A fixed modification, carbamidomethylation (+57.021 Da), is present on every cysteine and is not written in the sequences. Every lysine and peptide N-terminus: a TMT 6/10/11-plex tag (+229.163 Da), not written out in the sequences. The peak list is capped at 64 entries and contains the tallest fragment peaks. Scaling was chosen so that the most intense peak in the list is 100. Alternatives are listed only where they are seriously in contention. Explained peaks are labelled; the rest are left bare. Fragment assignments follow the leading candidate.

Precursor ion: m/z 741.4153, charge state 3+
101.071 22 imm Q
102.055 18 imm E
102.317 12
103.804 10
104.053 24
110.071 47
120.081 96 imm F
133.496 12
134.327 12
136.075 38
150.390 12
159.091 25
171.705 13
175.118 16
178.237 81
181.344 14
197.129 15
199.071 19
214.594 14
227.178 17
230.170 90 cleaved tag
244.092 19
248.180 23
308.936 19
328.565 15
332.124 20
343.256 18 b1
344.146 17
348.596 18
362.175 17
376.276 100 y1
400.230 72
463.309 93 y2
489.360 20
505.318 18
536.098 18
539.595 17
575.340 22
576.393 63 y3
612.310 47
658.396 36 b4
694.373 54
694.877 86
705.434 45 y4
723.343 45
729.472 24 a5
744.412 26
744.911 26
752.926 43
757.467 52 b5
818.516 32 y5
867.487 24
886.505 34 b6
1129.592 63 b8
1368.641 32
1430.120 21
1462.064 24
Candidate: LLDSVEQDFQLEISK (confidence 99%)
PTMs: only the fixed ones
Chemical formula: C94[13C]8H166N20[15N]2O32
Intensity explained: 41%
Bonds covered: 10 of 14
Source protein: Toll-like receptor 9 (TWF2, A0ABI8A3K9)
Location: 279-293
Taxon: Felis catus
Precursor neutral mass: 2221.224 Da
Order not shown by the fragments: L2-S4, Q7-D8, F9-Q10

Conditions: The sample material stems from Felis catus. Recorded for this sample: material: kidney medulla. Protein digestion was performed with trypsin. The peptides were measured on Orbitrap Fusion Lumos.